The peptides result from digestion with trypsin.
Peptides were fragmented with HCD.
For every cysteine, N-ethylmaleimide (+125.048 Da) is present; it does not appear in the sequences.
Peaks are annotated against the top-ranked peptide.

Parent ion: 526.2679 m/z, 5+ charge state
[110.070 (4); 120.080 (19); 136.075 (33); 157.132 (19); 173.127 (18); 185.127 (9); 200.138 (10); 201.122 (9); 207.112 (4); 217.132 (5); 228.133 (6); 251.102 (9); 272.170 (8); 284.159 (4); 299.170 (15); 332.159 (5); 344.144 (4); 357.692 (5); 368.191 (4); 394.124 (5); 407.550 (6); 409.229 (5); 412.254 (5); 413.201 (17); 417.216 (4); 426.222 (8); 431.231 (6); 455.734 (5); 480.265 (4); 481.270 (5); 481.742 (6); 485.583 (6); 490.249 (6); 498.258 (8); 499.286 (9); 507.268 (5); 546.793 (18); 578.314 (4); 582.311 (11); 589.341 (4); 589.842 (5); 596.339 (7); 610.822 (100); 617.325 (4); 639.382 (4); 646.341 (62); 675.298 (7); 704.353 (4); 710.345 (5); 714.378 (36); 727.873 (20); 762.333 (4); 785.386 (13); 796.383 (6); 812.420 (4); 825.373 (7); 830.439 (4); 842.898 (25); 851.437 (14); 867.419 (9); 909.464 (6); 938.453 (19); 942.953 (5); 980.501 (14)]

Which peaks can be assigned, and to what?
110.070 = imm. H, 120.080 = imm. F, 136.075 = imm. Y, 157.132 = a2, 173.127 = int(IS-CO), 185.127 = b2, 200.138 = int(LN-CO), 201.122 = int(IS), 228.133 = int(LN), 272.170 = y2, 299.170 = b3, 332.159 = int(SPF), 344.144 = int(LDD), 357.692 = y6 2+, 394.124 = int(DDY), 407.550 = y11 3+, 409.229 = y3, 412.254 = b4, 426.222 = y7 2+, 431.231 = y12 3+, 480.265 = y4, 481.742 = y8-NH3 2+, 485.583 = y13 3+, 490.249 = y8 2+, 499.286 = b5, 546.793 = y9 2+, 582.311 = y10 2+, 596.339 = b6, 610.822 = y11 2+, 617.325 = y5, 646.341 = y12 2+, 675.298 = int(PFSLDD), 710.345 = y19 3+, 714.378 = y6, 727.873 = y13 2+, 785.386 = y14 2+, 812.420 = b8-H2O, 830.439 = b8, 842.898 = y15 2+, 851.437 = y7, 942.953 = y17 2+

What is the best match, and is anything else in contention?
ALNISPFSLDDYAGALQHPHAHPR
Confidence: confident, 99%
Could also be: none found

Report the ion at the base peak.
m/z 610.822 is labelled y11 2+, which refers to the last 11 residues (GALQHPHAHPR), charge 2+.

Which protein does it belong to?
DDT domain-containing protein (AAT19DRAFT_12960, A0A2T0AD58, Rhodotorula toruloides), residues 409 to 432; number of other genes with the same peptide: 1.

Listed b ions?
b2, b3, b4, b5, b6 and b8.